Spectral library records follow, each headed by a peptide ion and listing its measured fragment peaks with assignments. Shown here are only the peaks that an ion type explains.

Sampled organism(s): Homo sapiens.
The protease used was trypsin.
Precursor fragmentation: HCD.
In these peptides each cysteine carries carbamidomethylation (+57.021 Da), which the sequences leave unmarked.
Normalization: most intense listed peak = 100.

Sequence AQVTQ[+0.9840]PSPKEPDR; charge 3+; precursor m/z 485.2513
(175.120 46) <y1> / (183.078 57) <b2-NH3> / (200.104 97) <b2> / (371.204 38) <y6^2> / (387.200 37) <y3> / (414.719 11) <y7^2> / (454.241 45) <y8-H2O^2> / (463.244 100) <y8^2> /
(516.246 12) <y4> / (518.762 34) <y9-H2O^2> / (527.765 9) <y9^2> / (578.293 45) <y10^2> / (627.823 89) <y11^2> / (683.344 39) <y12-NH3^2> / (741.396 57) <y6> / (828.424 12) <y7> /
(925.479 84) <y8>
Probability correct: 95%